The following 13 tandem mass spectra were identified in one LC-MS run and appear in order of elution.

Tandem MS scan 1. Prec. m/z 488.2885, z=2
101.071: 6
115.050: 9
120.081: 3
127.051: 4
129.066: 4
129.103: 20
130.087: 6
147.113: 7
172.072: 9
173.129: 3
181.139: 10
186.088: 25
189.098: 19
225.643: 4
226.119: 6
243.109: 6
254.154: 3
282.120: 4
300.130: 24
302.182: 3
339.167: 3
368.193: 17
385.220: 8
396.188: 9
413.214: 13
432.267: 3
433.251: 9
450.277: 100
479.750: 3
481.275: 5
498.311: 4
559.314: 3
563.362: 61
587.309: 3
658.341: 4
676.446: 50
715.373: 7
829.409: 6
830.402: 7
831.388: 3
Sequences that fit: {"GGGQIIPTAR[Label:13C(6)]": "very high, 99%"}
Chemical formula: C35[13C]6H72N14O13 | Bonds covered: 6 of 9 | Neutral mass: 974.562 Da
Assignments:
- y1, 181.139
- y4, 450.277
- y5, 563.362
- y6, 676.446
- b2, 115.050
- b3, 172.072
- b4, 300.130
- b5, 413.214
- y4-H2O, 432.267
- y4-NH3, 433.251
- b4-H2O, 282.120
- b5-NH3, 396.188
- a5, 385.220
- internal-GQ, 186.088
- internal-GGQ, 243.109
- Imm-Q, 101.071

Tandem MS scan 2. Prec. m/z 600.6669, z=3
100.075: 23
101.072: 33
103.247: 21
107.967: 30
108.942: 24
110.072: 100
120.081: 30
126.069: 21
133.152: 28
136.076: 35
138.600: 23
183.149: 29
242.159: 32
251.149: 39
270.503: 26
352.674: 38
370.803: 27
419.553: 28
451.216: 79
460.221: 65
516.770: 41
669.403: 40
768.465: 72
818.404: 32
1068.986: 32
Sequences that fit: {"HLQTHSNTIVVSLQSK[Label:13C(6)15N(2)]": "high, 90%"}
Chemical formula: C71[13C]6H130N22[15N]2O25 | Bonds covered: 7 of 15 | From protein: Syntaxin-5 (STX5, Q13190) | Location: 167-182 | Neutral mass: 1798.979 Da
Assignments:
- y2, 242.159
- y6, 669.403
- y7, 768.465
- b2, 251.149
- b6 2+, 352.674
- b7, 818.404
- b8 2+, 460.221
- b9 2+, 516.770
- b8-H2O 2+, 451.216
- Imm-Q, 101.072
- Imm-H, 110.072

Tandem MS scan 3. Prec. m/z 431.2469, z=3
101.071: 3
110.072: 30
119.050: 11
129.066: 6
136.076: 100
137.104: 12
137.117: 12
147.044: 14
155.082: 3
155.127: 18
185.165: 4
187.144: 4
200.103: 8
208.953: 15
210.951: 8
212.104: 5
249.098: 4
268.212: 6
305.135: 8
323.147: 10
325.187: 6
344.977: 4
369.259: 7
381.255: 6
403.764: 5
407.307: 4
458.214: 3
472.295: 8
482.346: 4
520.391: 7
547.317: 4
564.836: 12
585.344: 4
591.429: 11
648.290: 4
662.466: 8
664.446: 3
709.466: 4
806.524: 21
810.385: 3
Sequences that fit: {"YGQHPNIITLK[Label:13C(6)15N(2)]": "very high, 99%"}
Chemical formula: C53[13C]6H94N14[15N]2O16 | Bonds covered: 8 of 10 | Neutral mass: 1290.719 Da
Assignments:
- y1, 155.127
- y2, 268.212
- y3, 369.259
- y4, 482.346
- y6, 709.466
- y7, 806.524
- y7 2+, 403.764
- y8 2+, 472.295
- y10 2+, 564.836
- b7, 810.385
- y1-H2O, 137.117
- internal-PN, 212.104
- internal-GQH, 323.147
- internal-PNI, 325.187
- Imm-Q, 101.071
- Imm-H, 110.072
- Imm-Y, 136.076

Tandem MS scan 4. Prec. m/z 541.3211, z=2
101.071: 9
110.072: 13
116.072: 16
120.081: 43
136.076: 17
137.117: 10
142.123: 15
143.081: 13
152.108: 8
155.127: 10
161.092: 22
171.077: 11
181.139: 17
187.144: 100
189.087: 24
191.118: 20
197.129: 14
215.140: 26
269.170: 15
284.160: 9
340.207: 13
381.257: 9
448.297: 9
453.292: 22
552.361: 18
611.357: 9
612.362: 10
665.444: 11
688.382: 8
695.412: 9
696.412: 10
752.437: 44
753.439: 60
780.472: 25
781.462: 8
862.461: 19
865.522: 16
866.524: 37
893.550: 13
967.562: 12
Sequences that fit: {"STLDIVLANK[Label:13C(6)15N(2)]": "very high, 99%"}
Chemical formula: C41[13C]6H84N10[15N]2O16 | Bonds covered: 8 of 9 | From protein: Ribonucleoside-diphosphate reductase large subunit (RRM1, P23921) | Location: 119-128 | Neutral mass: 1080.628 Da
Assignments:
- y1, 155.127
- y2, 269.170
- y3, 340.207
- y4, 453.292
- y5, 552.361
- y6, 665.444
- y7, 780.472
- y8, 893.550
- b2, 189.087
- y1-H2O, 137.117
- b2-H2O, 171.077
- b3-H2O, 284.160
- a2, 161.092

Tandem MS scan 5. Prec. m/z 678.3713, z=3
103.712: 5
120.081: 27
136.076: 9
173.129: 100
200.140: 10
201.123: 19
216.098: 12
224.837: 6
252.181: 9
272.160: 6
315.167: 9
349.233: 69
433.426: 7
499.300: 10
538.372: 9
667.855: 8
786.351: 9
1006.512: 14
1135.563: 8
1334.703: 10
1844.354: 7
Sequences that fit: {"SLNTGIITVQNYGSHVPPK[Label:13C(6)15N(2)]": "high, 90%"}
Chemical formula: C84[13C]6H145N23[15N]2O28 | Bonds covered: 6 of 18 | From protein: Disintegrin and metalloproteinase domain-containing protein 10 (ADAM10, O14672) | Location: 357-375 | Neutral mass: 2032.092 Da
Assignments:
- y2, 252.181
- y3, 349.233
- y9, 1006.512
- y12, 1334.703
- y12 2+, 667.855
- b2, 201.123
- b3, 315.167
- a2, 173.129
- internal-NT, 216.098
- internal-TGI, 272.160
- Imm-Y, 136.076

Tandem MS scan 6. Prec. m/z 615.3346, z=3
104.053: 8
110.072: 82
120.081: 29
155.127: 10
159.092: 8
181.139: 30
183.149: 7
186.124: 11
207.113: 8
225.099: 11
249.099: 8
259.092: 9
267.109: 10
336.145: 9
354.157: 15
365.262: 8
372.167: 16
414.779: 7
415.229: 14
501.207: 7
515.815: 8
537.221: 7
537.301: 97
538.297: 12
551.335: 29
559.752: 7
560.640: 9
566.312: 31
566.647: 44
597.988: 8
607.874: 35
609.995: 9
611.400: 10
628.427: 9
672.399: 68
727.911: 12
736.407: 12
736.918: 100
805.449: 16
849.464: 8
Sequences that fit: {"FSHEEIAMATVTALR[Label:13C(6)]R[Label:13C(6)]": "very high, 99%"}
Chemical formula: C67[13C]12H130N24O24S | Bonds covered: 10 of 15 | From protein: Fructose-bisphosphate aldolase A (ALDOA, P04075) | Location: 244-259 | Neutral mass: 1842.982 Da
Assignments:
- y1, 181.139
- y5, 628.427
- y7 2+, 414.779
- y9 2+, 515.815
- y10 2+, 551.335
- y11 2+, 607.874
- y12 2+, 672.399
- y13 2+, 736.918
- y14 2+, 805.449
- y14 3+, 537.301
- y15 3+, 566.312
- b3, 372.167
- b4, 501.207
- y5-NH3, 611.400
- y13-H2O 2+, 727.911
- b3-H2O, 354.157
- a2, 207.113
- internal-SH, 225.099
- internal-HE-H2O, 249.099
- internal-EE, 259.092
- internal-HE, 267.109
- Imm-M, 104.053
- Imm-H, 110.072
- Imm-F, 120.081
- y15 3+ 13C, 566.647

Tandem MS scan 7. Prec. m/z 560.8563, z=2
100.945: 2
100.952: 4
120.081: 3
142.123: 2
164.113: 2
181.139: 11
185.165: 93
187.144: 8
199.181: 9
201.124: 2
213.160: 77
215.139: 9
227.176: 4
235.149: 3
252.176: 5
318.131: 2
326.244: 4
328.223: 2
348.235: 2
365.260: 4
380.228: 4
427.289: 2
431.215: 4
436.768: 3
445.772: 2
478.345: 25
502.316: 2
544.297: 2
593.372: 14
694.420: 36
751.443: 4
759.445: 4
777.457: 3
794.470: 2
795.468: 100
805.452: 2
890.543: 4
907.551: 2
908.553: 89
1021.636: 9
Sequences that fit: {"VLITTDLLAR[Label:13C(6)]": "very high, 99%"}
Chemical formula: C44[13C]6H91N13O15 | Bonds covered: 9 of 9 | Neutral mass: 1119.698 Da
Assignments:
- y1, 181.139
- y2, 252.176
- y3, 365.260
- y4, 478.345
- y5, 593.372
- y6, 694.420
- y7, 795.468
- y8, 908.553
- y9, 1021.636
- b2, 213.160
- b3, 326.244
- b4, 427.289
- y1-NH3, 164.113
- y2-NH3, 235.149
- y3-NH3, 348.235
- y7-H2O, 777.457
- y8-H2O, 890.543
- y8-H2O 2+, 445.772
- y9-H2O 2+, 502.316
- a2, 185.165
- internal-IT-CO, 187.144
- internal-LI-CO, 199.181
- internal-IT, 215.139
- internal-LI, 227.176
- internal-TTD, 318.131
- internal-LIT, 328.223
- internal-ITTD, 431.215

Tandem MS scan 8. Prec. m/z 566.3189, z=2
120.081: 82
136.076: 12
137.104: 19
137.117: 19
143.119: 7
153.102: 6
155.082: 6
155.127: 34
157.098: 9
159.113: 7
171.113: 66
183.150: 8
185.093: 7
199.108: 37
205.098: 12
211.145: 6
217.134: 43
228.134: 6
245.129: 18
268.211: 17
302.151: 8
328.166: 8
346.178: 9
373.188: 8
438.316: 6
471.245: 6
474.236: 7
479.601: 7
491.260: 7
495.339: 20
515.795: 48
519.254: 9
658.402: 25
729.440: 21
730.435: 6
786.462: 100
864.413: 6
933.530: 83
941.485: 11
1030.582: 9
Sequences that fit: {"TPFGAYGGLLK[Label:13C(6)15N(2)]": "very high, 99%"}
Chemical formula: C48[13C]6H82N10[15N]2O14 | Bonds covered: 9 of 10 | From protein: 3-ketoacyl-CoA thiolase, mitochondrial (ACAA2, P42765) | Location: 15-25 | Neutral mass: 1130.623 Da
Assignments:
- y1, 155.127
- y2, 268.211
- y4, 438.316
- y5, 495.339
- y6, 658.402
- y7, 729.440
- y8, 786.462
- y9, 933.530
- y10, 1030.582
- y10 2+, 515.795
- b2, 199.108
- b3, 346.178
- b5, 474.236
- y1-H2O, 137.117
- b3-H2O, 328.166
- a2, 171.113
- internal-FG, 205.098
- internal-PF-CO, 217.134
- internal-GGL, 228.134
- internal-PF, 245.129
- internal-PFG, 302.151
- internal-PFGA, 373.188
- Imm-F, 120.081
- Imm-Y, 136.076

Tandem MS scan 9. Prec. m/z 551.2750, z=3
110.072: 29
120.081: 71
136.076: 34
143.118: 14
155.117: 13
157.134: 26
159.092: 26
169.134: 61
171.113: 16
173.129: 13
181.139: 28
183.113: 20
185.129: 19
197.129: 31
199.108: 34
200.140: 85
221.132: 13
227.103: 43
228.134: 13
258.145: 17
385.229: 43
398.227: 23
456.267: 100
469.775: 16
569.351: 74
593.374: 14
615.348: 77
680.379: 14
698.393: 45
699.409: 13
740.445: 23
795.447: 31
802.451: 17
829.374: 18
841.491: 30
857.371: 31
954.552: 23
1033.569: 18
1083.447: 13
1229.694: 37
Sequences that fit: {"GNWAHSGFPEIAFGR[Label:13C(6)]": "high, 90%"}
Chemical formula: C70[13C]6H104N22O20 | Bonds covered: 6 of 14 | From protein: DNA mismatch repair protein Msh6 (MSH6, P52701) | Location: 454-468 | Neutral mass: 1650.803 Da
Assignments:
- y1, 181.139
- y3, 385.229
- y4, 456.267
- y5, 569.351
- y6, 698.393
- y7, 795.447
- y7 2+, 398.227
- b8, 857.371
- y2-NH3, 221.132
- y6-H2O, 680.379
- a8, 829.374
- internal-IA-CO, 157.134
- internal-IA, 185.129
- internal-PE-CO, 199.108
- internal-PE, 227.103
- Imm-H, 110.072
- Imm-F, 120.081
- Imm-W, 159.092

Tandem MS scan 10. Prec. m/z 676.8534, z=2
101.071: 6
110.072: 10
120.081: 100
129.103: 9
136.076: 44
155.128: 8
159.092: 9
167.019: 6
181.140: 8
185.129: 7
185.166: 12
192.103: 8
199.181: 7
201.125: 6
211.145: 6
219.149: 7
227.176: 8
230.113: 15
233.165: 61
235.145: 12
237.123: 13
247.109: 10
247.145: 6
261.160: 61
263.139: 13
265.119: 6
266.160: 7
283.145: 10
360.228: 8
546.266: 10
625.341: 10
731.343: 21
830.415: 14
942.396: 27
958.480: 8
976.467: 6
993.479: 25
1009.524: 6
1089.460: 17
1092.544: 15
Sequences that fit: {"FLVYVANFDEK[Label:13C(6)15N(2)]": "very high, 99%"}
Chemical formula: C59[13C]6H93N11[15N]2O18 | Bonds covered: 6 of 10 | From protein: Rab GDP dissociation inhibitor beta (GDI2, P50395) | Location: 143-153 | Neutral mass: 1351.692 Da
Assignments:
- y1, 155.128
- y4, 546.266
- y6, 731.343
- y7, 830.415
- y8, 993.479
- y9, 1092.544
- b2, 261.160
- b3, 360.228
- y2-H2O, 266.160
- a2, 233.165
- internal-VY-CO, 235.145
- internal-VY, 263.139
- Imm-F, 120.081
- Imm-Y, 136.076

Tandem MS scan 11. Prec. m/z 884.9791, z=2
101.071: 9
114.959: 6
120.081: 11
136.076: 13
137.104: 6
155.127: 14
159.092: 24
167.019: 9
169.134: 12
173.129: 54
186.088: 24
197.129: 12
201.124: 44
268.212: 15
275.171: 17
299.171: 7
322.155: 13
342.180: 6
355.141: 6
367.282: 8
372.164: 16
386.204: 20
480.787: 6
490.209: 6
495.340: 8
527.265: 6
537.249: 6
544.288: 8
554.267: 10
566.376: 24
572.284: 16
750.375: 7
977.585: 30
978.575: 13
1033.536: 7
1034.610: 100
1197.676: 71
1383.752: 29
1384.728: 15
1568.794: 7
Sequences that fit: {"SIGQWYGPNTVAQVLK[Label:13C(6)15N(2)]": "very high, 99%"}
Chemical formula: C75[13C]6H125N19[15N]2O23 | Bonds covered: 10 of 15 | From protein: Cysteine protease ATG4B (ATG4B, Q9Y4P1) | Location: 138-153 | Neutral mass: 1767.944 Da
Assignments:
- y1, 155.127
- y2, 268.212
- y3, 367.282
- y4, 495.340
- y5, 566.376
- y9, 977.585
- y10, 1034.610
- y11, 1197.676
- y12, 1383.752
- b2, 201.124
- b4, 386.204
- b5, 572.284
- y9-NH3 2+, 480.787
- a2, 173.129
- a5, 544.288
- internal-GQ, 186.088
- internal-IGQ, 299.171
- internal-GQW, 372.164
- Imm-Q, 101.071
- Imm-Y, 136.076
- Imm-W, 159.092

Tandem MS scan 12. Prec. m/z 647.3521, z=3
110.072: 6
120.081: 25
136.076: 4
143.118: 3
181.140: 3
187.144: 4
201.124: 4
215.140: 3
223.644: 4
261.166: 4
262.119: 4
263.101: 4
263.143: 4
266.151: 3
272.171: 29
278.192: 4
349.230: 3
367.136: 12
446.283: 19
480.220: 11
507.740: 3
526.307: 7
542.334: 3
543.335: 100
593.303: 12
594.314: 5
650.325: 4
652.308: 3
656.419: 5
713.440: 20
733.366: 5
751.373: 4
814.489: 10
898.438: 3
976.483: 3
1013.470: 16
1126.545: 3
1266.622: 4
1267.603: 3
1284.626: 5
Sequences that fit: {"DNHLLGTFDLTGIPPAPR[Label:13C(6)]": "very high, 99%"}
Chemical formula: C81[13C]6H136N24O26 | Bonds covered: 15 of 17 | From protein: Endoplasmic reticulum chaperone BiP (HSPA5, P11021) | Location: 475-492 | Neutral mass: 1939.034 Da
Assignments:
- y1, 181.140
- y2, 278.192
- y3, 349.230
- y4, 446.283
- y4 2+, 223.644
- y5, 543.335
- y5 2+, 272.171
- y6, 656.419
- y7, 713.440
- y8, 814.489
- b3, 367.136
- b4, 480.220
- b5, 593.303
- b6, 650.325
- b7, 751.373
- b8, 898.438
- b9, 1013.470
- b10, 1126.545
- b12, 1284.626
- y2-NH3, 261.166
- y5-NH3, 526.307
- b7-H2O, 733.366
- b12-H2O, 1266.622
- b12-NH3, 1267.603
- internal-LT-CO, 187.144
- internal-LT, 215.140
- internal-FD, 263.101
- internal-PPA, 266.151
- Imm-H, 110.072
- Imm-F, 120.081

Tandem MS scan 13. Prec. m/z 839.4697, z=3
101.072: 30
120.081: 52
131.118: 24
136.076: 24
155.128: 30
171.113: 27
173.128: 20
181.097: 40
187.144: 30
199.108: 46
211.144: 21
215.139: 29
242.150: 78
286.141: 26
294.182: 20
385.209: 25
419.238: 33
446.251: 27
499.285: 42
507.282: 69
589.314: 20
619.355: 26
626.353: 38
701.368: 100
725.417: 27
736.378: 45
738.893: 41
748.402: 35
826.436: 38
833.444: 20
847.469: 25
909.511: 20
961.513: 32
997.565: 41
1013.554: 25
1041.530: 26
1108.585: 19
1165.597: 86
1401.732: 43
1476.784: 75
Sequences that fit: {"LQVGEVVTTIPTIGFNVETVTYK[Label:13C(6)15N(2)]": "high, 90%"}
Chemical formula: C109[13C]6H186N24[15N]2O36 | Bonds covered: 12 of 22 | From protein: ADP-ribosylation factor-like protein 1 (ARL1, P40616) | Location: 37-59 | Neutral mass: 2515.387 Da
Assignments:
- y1, 155.128
- y3, 419.238
- y5, 619.355
- y6, 748.402
- y7, 847.469
- y8, 961.513
- y9, 1108.585
- y10, 1165.597
- y13, 1476.784
- y13 2+, 738.893
- b2, 242.150
- b6, 626.353
- b7, 725.417
- b9-H2O, 909.511
- internal-IG, 171.113
- internal-PT-H2O, 181.097
- internal-TI-CO, 187.144
- internal-PT, 199.108
- internal-IP, 211.144
- internal-TI, 215.139
- internal-VGE, 286.141
- internal-VGEV, 385.209
- Imm-Q, 101.072
- Imm-F, 120.081
- Imm-Y, 136.076

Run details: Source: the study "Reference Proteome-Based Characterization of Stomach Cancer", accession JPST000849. The sample was sourced from Homo sapiens. Sample details: strain: SNU-1; material: cells; health: stomach cancer; fraction: fraction 7. Proteins were cut into peptides with trypsin. Spectra were acquired by HCD fragmentation; the instrument was Q Exactive.